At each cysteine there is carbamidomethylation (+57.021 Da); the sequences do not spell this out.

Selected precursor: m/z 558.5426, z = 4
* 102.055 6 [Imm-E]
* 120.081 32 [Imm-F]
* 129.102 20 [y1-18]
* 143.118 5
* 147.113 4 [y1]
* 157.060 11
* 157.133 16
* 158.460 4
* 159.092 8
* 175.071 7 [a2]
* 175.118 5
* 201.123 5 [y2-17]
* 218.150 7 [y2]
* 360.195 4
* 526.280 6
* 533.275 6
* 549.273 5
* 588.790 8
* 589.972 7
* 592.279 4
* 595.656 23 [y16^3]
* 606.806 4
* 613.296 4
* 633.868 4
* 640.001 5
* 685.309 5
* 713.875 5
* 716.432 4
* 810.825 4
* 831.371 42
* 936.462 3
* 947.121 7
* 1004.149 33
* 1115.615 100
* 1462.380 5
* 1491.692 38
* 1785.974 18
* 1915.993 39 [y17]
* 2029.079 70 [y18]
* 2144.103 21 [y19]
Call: SDLMPIREERPTDVVFAGAK
Confidence: 90%
Mods: none
Mass error: -0.1 ppm
Intensity explained: 39%
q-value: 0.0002
Taxon: Escherichia coli
Measured neutral mass: 2230.141 Da
Order not shown by the fragments: P5-G18

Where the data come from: The sample was obtained from Escherichia coli. Experimental condition: strain: chi1488 (minicell-producing); material: minicells (cell poles); extract: anti-GFP pull-down of MS2-GFP-bound RNA, on-bead tryptic digest. The proteins had been digested by trypsin. Instrument used: Q Exactive Plus. Fragment peaks have been charge-reduced to 1+ wherever their charge could be determined.